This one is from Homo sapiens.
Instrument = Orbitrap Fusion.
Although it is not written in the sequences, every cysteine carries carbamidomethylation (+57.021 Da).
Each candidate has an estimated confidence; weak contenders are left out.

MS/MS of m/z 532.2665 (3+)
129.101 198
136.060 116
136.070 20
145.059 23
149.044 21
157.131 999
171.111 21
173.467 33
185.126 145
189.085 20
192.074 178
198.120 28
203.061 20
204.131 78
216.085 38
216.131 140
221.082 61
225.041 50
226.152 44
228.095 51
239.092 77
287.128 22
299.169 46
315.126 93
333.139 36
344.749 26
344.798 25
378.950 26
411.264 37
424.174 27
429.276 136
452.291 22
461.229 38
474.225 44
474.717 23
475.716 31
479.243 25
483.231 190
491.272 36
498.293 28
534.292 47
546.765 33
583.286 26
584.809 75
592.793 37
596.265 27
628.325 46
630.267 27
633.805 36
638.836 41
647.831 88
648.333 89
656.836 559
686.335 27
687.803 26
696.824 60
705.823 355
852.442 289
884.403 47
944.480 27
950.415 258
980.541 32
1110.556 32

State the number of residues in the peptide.
15 residues long.

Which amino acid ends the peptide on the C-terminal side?
It is lysine (K).

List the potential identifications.
1) AIGSTSKPQES(+79.97)PKGK (confidence 99%)

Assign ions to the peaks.
y1-H2O at 129.10; internal GS at 145.06; a2 at 157.13; internal IG at 171.11; b2 at 185.13; internal ST at 189.09; internal SK-H2O at 198.12; y2 at 204.13; internal SK at 216.13; internal KP at 226.15; internal GSTS at 333.14; y4-H2O at 411.26; y4 at 429.28; y8(2+) at 475.72; y5-H3PO4 at 498.29; y10-H3PO4(2+) at 534.29; y10(2+) at 583.29; y11-H3PO4(2+) at 584.81; y5 at 596.27; b7-NH3 at 628.33; y11(2+) at 633.81; y13-H3PO4(2+) at 656.84; b13-NH3(2+) at 687.80; y13-H2O(2+) at 696.82; y13(2+) at 705.82; b9-H2O at 852.44; y8 at 950.42; y9-H3PO4 at 980.54

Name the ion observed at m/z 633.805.
m/z 633.805, ion y11(2+), the last 11 residues (TSKPQESPKGK), charge 2+.